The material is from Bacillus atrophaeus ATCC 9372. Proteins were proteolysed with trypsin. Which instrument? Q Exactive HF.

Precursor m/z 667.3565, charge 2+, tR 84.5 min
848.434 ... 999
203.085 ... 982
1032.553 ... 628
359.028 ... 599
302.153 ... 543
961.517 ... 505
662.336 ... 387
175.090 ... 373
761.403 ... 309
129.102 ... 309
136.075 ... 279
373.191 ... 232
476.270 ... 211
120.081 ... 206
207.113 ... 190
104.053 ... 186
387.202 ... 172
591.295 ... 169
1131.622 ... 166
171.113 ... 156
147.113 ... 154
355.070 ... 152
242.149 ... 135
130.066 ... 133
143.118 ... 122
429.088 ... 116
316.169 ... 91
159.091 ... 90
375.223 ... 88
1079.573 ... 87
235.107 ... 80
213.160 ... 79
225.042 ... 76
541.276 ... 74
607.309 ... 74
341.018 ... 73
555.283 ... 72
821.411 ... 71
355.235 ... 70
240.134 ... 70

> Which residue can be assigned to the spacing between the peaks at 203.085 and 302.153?
The distance between the peaks is 99.068, which fits the residue mass of valine (V), 99.068.

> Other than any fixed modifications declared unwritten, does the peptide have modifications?
None to report.

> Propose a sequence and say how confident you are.
1. MAVALSVADTVEK [very strong]

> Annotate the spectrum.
{"Imm-M": 104.053, "y1-18": 129.102, "AV-28 internal": 143.118, "y1": 147.113, "AV internal": 171.113, "a2": 175.090, "b2": 203.085, "AVA internal": 242.149, "b3": 302.153, "AVAL internal": 355.235, "b4": 373.191, "y3": 375.223, "y4": 476.270, "y5": 591.295, "y6": 662.336, "y7": 761.403, "y8": 848.434, "y9": 961.517, "y10": 1032.553, "y11": 1131.622}

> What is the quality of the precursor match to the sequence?
Theory gives m/z 667.3552; the error is then +1.9 ppm.

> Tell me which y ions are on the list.
y1, y3, y4, y5, y6, y7, y8, y9, y10 and y11.

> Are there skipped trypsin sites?
No, none.

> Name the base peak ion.
m/z 848.434: y8, the last 8 residues (SVADTVEK), charge 1+.